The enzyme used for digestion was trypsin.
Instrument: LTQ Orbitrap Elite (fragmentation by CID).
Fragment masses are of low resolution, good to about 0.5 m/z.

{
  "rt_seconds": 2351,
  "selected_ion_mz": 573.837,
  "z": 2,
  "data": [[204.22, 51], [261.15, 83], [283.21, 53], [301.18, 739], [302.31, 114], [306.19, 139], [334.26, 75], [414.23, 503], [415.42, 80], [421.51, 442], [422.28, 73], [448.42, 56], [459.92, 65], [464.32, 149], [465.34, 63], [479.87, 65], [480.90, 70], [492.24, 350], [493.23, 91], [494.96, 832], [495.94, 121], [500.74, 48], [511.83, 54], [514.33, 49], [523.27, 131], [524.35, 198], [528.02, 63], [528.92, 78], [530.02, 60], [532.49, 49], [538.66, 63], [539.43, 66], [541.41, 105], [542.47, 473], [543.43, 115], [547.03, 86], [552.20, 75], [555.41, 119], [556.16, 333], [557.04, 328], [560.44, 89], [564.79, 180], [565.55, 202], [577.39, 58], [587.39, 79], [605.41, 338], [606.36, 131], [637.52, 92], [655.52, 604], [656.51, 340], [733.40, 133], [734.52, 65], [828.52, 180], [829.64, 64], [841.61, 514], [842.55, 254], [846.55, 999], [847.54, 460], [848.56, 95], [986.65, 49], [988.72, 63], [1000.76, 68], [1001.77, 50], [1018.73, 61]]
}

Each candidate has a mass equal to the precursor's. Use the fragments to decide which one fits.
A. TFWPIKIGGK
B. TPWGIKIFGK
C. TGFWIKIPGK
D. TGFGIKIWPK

C, which is TGFWIKIPGK. Matched b and y ion counts: 6 for A, 6 for B, 17 for C and 10 for D.

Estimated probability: 99%
Assignments:
y2 204.22
y3 301.18
y4 414.23
y5 542.47
y6 655.52
y7 841.61
y7²⁺ 421.51
y8 988.72
y8²⁺ 494.96
y9²⁺ 523.27
b3 306.19
b4 492.24
b5 605.41
b6 733.40
b7 846.55
y3-H2O 283.21
y5-H2O 524.35
y6-H2O 637.52
b5-H2O 587.39
b7-H2O 828.52
a4 464.32
a5 577.39
precursor-H2O²⁺ 564.79
y4 13C 415.42
b4 13C 493.23
y5 13C 543.43
b5 13C 606.36
y6 13C 656.51
b6 13C 734.52
y7 13C 842.55
b7 13C 847.54